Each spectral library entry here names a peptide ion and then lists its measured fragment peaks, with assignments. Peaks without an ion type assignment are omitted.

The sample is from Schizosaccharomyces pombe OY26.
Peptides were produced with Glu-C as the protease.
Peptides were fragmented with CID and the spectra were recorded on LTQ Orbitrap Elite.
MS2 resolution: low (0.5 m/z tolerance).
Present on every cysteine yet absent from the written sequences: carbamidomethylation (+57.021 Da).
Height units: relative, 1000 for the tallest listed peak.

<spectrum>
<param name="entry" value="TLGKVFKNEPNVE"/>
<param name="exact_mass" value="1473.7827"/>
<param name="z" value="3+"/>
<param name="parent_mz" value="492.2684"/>
<mass>147.93 187.09 215.01 247.07 458.22 557.60 615.21 622.18 631.03 646.54 664.59</mass>
<h>36 143 70 27 33 84 222 101 1000 47 410</h>
<ion>"y1" "a2" "b2" "y2" "y4" "b10++" "b11++" "y11-H2O++ or y11-NH3++" "y11++" "b6" "b12++"</ion>
</spectrum>
Estimated probability: 0.99

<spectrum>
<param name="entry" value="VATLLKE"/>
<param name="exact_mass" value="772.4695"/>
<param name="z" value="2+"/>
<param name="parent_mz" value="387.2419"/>
<mass>143.07 148.02 171.05 272.20 276.17 293.23 302.19 328.78 389.31 480.35 498.38 502.39 585.42 603.46 604.46 608.48 626.49 656.46 674.46</mass>
<h>177 208 244 72 138 589 90 445 201 174 145 277 53 1000 155 97 113 268 100</h>
<ion>"a2" "y1" "b2" "b3" "y2" "y5-H2O++" "y5++" "y6-H2O++" "y3" "b5-H2O" "b5" "y4" "y5-H2O" "y5" "y5 13C" "b6-H2O" "b6" "y6-H2O" "y6"</ion>
</spectrum>
Estimated probability: 0.99

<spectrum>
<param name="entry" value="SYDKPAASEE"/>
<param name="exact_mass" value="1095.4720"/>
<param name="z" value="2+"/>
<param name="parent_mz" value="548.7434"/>
<mass>222.97 251.06 277.23 346.01 364.11 366.12 435.17 494.14 603.26 604.24 662.28 731.35 732.27 733.33 734.52 820.34 821.36 828.38 846.36 847.31 931.37 949.34 950.35</mass>
<h>624 258 86 52 190 115 91 69 333 63 159 176 55 615 175 292 131 134 1000 360 72 454 230</h>
<ion>"a2" "b2" "y2" "y3-H2O" "y3" "b3" "y4" "b4" "y6" "y6 13C" "b6" "y7" "y7 13C" "b7" "b7 13C" "b8" "b8 13C" "y8-H2O" "y8" "y8 13C" "b9-H2O" "b9" "b9 13C"</ion>
</spectrum>
Estimated probability: 0.99

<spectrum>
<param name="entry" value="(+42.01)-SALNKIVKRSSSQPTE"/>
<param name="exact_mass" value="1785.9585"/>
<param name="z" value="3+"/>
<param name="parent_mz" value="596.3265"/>
<mass>328.11 346.13 526.86 538.31 547.42 669.37 712.82 721.61 737.62 820.64</mass>
<h>32 70 38 49 100 40 125 1000 28 171</h>
<ion>"y3-H2O" "y3" "b9++" "b5-H2O" "b15+++ or y15-H2O+++" "b6" "b13-H2O++ or b13-NH3++" "b13++" "y13++" "b15++ or y15-H2O++"</ion>
</spectrum>
Estimated probability: 0.99

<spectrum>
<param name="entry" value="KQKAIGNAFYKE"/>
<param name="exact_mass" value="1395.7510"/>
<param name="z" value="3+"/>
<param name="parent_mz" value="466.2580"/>
<mass>148.15 276.16 421.28 423.60 439.28 440.19 561.53 568.23 569.41 570.81 586.34 625.57 634.71 657.37</mass>
<h>312 216 253 501 1000 293 371 225 277 272 943 924 275 490</h>
<ion>"y1" "y2" "y3-H2O" "y11+++" "y3" "y3 13C" "b10++" "y4-H2O" "b5" "y10++" "y4" "b11++" "y11++" "y5"</ion>
</spectrum>
Estimated probability: 0.99

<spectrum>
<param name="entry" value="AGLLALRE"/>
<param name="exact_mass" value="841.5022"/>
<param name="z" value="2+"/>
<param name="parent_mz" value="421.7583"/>
<mass>147.93 242.13 287.13 304.17 327.22 355.25 357.75 426.32 488.31 489.41 511.37 539.35 601.42 602.44 695.46 714.45</mass>
<h>45 265 30 115 221 252 159 26 1000 124 25 80 426 53 133 28</h>
<ion>"y1" "b3" "y2-NH3" "y2" "a4" "b4" "y6++" "b5" "y4" "y4 13C" "a6" "b6" "y5" "y5 13C" "b7" "y6"</ion>
</spectrum>
Estimated probability: 0.99